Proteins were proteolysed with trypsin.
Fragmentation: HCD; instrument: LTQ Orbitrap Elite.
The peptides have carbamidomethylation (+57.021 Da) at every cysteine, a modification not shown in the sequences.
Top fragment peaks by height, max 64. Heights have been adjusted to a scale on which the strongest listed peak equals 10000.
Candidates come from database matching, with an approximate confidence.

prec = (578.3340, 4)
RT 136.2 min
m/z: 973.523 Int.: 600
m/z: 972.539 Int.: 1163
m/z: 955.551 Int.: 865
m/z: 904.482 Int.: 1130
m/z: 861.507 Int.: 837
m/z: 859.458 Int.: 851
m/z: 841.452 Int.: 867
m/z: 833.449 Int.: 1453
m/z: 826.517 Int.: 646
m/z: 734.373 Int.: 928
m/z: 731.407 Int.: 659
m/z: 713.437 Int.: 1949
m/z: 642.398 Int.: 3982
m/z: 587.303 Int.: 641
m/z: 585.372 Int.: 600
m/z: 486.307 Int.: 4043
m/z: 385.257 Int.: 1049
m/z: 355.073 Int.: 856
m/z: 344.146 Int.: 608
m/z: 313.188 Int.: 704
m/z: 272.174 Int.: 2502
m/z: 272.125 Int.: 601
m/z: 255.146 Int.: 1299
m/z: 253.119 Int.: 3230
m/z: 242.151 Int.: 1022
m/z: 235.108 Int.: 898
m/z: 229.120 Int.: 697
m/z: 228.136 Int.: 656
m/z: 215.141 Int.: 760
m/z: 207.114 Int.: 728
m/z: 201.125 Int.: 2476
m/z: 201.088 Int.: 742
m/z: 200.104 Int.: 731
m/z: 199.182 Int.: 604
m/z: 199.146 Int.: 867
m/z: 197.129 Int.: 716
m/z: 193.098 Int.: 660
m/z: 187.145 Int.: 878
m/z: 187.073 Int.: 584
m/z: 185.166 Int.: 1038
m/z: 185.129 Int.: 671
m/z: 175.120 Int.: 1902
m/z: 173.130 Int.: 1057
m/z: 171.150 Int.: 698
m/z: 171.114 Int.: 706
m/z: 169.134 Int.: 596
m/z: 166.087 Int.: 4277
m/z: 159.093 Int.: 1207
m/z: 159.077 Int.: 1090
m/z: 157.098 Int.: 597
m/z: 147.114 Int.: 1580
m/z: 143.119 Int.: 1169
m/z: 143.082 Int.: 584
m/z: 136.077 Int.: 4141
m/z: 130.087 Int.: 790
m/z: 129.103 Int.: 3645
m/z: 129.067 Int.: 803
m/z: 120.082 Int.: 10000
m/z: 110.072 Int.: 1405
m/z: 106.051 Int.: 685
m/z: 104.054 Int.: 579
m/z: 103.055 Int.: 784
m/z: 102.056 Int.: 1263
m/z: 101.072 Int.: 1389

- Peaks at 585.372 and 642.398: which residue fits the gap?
  A residue mass of 57.021, that of glycine (G), matches the observed gap of 57.026.

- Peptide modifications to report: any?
  No modification to report.

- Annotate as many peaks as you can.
  101.072 = imm Q | 102.056 = imm E | 175.120 = y1+ | 228.136 = internal AGV | 242.151 = internal LAG | 255.146 = y2-NH3+ | 272.125 = internal AAE | 272.174 = y2+ | 313.188 = y6-NH3++ | 385.257 = y3+ | 486.307 = y4+ | 585.372 = y5+ | 642.398 = y6+ | 713.437 = y7+ | 826.517 = y8+ | 841.452 = b9-H2O+ | 859.458 = b9+ | 955.551 = y9+ | 972.539 = b10+

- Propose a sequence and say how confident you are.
  KVSIEAGSSIIQAAELAGVTIPR (prob. 0.99)